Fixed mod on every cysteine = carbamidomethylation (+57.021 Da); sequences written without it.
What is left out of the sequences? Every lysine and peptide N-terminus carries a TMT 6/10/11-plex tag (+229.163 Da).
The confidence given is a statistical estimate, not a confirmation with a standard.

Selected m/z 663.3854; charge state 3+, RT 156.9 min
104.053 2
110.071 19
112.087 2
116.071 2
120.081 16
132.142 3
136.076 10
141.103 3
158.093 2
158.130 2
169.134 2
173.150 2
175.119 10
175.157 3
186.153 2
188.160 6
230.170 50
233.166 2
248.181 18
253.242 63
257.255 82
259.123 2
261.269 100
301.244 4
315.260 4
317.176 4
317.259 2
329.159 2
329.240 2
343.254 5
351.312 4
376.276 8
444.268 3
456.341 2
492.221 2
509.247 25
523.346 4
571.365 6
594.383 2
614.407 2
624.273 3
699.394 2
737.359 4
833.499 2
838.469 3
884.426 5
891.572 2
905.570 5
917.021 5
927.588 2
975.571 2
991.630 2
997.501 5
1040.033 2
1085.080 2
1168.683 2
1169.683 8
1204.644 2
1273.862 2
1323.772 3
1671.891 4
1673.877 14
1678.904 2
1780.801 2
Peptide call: GKFTVLFIDYGNR [0.99]
Modified residues: only the fixed ones
Theoretical neutral mass: 1987.1297 Da
Precursor mass error: +2.4 ppm
Share of listed intensity explained: 24%
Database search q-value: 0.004
Order not shown by the fragments: G1-V5, Y10-N12
Peak assignments: 112.087 (immonium R-NH3); 120.081 (immonium F); 136.076 (immonium Y); 158.093 (y(1)-NH3); 175.119 (y(1)); 230.170 (cleaved tag); 329.159 (y(3)-NH3); 492.221 (y(4)-NH3); 509.247 (y(4)); 624.273 (y(5)); 737.359 (y(6)); 884.426 (y(7)); 991.630 (b(5)); 997.501 (y(8))

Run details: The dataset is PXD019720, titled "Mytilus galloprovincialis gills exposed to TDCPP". The analysed material came from Mytilus galloprovincialis. The sample: run type: fraction series; material: gills; mixed conditions: control, solvent control (acetone) and TDCPP 10 µg/L at 7 and 28 days; extract: high pH reversed-phase peptide fraction; fraction: fraction 8. Enzyme used for proteolysis: trypsin. Analysis was carried out on LTQ Orbitrap Elite.